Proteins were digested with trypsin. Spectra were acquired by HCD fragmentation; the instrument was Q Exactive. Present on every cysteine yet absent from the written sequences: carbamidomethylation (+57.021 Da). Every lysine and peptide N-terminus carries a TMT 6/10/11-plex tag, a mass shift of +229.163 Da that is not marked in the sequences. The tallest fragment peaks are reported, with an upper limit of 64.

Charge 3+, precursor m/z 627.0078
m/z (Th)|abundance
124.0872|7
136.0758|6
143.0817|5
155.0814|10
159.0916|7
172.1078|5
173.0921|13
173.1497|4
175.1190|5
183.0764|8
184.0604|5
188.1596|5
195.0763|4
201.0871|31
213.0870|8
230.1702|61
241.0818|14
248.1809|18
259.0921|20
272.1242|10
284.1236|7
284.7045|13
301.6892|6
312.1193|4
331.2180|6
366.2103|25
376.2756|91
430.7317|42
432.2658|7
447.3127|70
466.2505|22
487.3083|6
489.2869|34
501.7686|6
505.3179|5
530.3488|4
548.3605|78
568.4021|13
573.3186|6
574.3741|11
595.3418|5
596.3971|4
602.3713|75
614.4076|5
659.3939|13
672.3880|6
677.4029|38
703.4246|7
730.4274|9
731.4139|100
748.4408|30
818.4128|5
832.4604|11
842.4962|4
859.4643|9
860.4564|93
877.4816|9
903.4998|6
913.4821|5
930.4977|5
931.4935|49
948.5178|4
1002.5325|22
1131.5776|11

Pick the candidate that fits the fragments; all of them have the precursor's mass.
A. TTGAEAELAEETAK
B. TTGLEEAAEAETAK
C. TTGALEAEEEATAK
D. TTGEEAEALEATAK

Option: B; peptide: TTGLEEAAEAETAK.

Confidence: 0.99
Peak labels: 731.41 -> b5, 860.46 -> b6, 376.28 -> y1, 548.36 -> y3, 602.37 -> b4, 447.31 -> y2, 230.17 -> intact tag, 931.49 -> b7, 430.73 -> y6-NH3²⁺, 677.40 -> y4, 489.29 -> b3, 201.09 -> internal EA, 748.44 -> y5, 366.21 -> y5-NH3²⁺, 466.25 -> y7-NH3²⁺, 1002.53 -> b8, 259.09 -> internal EE, 241.08 -> internal EE-H2O, 173.09 -> internal TA, 659.39 -> y4-H2O, 574.37 -> a4, 832.46 -> a6, 1131.58 -> b9, 272.12 -> internal EAA, 155.08 -> internal TA-H2O, 859.46 -> y6-H2O, 730.43 -> y5-H2O, 877.48 -> y6, 183.08 -> internal EA-H2O, 432.27 -> b2, 331.22 -> b1, 903.50 -> a7, 501.77 -> y8-NH3²⁺, 913.48 -> b7-H2O, 143.08 -> internal AA, 530.35 -> y3-H2O, 948.52 -> y7